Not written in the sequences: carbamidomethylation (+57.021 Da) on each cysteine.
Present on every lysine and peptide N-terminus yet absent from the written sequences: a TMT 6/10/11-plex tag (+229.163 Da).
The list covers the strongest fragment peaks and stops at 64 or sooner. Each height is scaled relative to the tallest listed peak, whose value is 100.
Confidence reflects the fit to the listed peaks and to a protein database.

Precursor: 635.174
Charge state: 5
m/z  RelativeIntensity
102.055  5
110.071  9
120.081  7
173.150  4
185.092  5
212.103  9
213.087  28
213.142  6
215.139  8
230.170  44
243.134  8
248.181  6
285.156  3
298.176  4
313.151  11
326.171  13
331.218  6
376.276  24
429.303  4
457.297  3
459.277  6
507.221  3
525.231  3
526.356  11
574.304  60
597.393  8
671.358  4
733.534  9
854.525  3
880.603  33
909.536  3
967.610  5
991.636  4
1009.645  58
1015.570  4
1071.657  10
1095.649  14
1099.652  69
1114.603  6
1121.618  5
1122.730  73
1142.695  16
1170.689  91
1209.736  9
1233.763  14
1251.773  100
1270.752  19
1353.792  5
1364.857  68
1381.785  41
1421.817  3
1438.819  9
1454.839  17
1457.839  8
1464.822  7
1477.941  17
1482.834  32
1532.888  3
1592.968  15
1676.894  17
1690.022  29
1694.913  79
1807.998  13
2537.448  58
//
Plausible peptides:
  TQDPAKAPNTPDILEIEFKK: 0.99
Molecular formula: C133[13C]16H243N29[15N]4O41
Intensity explained: 85%
Bond coverage: 17 of 19
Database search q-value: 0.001
Protein: Argininosuccinate synthase (ASS1, P00966)
Position in protein: 210-229
Taxon: Homo sapiens
Neutral mass: 3170.834 Da
Assigned peaks:
- imm(E), 102.06
- imm(F), 120.08
- int. DP-CO, 185.09
- int. PN, 212.10
- int. DP, 213.09
- int. LE-CO, 215.14
- whole tag, 230.17
- int. LE, 243.13
- int. PNT, 313.15
- int. PDI, 326.17
- b_1, 331.22
- y_1, 376.28
- int. AK, 429.30
- b_2, 459.28
- int. PNTPD, 525.23
- int. PAK, 526.36
- b_3, 574.30
- int. PAKA, 597.39
- b_4, 671.36
- y_2, 733.53
- y_3, 880.60
- y_4-H2O, 991.64
- y_4, 1009.65
- a_6, 1071.66
- b_6, 1099.65
- y_5, 1122.73
- a_7, 1142.70
- b_7, 1170.69
- y_6-H2O, 1233.76
- y_6, 1251.77
- a_9, 1353.79
- y_7, 1364.86
- b_9, 1381.79
- a_10, 1454.84
- b_10-H2O, 1464.82
- y_8, 1477.94
- b_10, 1482.83
- y_9, 1592.97
- b_12-H2O, 1676.89
- y_10, 1690.02
- b_12, 1694.91
- b_13, 1808.00

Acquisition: Taxonomy: Homo sapiens. Recorded for this sample: material: esophageal biopsy; multiplexed: Barrett's esophagus, paired adjacent normal and non-Barrett's control biopsies. Digestion of the proteins employed trypsin. Data acquired on Q Exactive HF-X. Fragment m/z values are singly charged equivalents where a charge could be assigned, and as recorded otherwise.